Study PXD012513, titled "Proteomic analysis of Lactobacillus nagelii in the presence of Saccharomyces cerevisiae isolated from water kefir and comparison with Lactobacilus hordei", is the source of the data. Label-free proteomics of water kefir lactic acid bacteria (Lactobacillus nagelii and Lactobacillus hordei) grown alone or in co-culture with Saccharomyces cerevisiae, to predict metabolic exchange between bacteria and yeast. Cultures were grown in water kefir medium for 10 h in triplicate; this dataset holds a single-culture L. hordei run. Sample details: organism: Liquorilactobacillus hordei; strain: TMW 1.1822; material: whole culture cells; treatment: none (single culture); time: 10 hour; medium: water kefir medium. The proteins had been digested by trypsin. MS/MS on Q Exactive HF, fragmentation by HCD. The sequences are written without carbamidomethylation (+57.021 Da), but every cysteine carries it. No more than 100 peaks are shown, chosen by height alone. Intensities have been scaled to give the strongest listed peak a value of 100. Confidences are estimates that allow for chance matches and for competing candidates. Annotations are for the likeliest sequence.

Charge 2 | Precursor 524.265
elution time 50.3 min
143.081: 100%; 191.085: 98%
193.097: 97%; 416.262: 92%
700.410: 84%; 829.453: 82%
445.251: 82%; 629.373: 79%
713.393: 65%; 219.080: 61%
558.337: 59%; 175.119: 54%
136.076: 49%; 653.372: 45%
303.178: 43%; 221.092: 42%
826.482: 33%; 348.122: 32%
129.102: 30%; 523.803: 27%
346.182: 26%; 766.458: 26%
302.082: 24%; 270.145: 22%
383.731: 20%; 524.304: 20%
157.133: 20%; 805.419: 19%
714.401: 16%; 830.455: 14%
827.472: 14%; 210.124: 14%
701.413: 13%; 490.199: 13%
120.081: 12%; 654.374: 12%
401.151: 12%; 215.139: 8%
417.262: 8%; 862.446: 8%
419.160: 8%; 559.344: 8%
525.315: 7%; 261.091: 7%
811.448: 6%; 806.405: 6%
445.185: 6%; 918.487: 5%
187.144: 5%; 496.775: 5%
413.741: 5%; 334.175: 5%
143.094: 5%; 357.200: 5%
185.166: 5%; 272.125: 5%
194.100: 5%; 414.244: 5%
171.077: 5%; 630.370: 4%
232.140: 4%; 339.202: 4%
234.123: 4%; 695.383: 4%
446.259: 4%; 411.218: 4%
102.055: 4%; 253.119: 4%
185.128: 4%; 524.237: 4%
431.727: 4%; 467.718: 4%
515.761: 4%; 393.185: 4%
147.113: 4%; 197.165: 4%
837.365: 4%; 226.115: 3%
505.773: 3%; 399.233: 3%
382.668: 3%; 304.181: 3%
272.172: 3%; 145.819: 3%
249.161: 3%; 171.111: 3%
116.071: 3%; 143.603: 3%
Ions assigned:
143.081	int(AA)
191.085	a2
700.410	y7
829.453	y8
445.251	y4
629.373	y6
219.080	b2
558.337	y5
175.119	y1
348.122	b3
346.182	y3
157.133	int(AI-CO)
830.455	y8 13C
701.413	y7 13C
490.199	b5
401.151	b4-H2O
419.160	b4
559.344	y5 13C
261.091	int(ME)
811.448	y8-H2O
272.125	int(EAA)
232.140	y2
102.055	imm. E
185.128	int(AI)
Peptide call: SMEAAIVNGR
Assignment confidence: firm
Mods: none; Chemical formula: C42H74N14O15S; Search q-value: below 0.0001; Residues the ladder does not order: S1-M2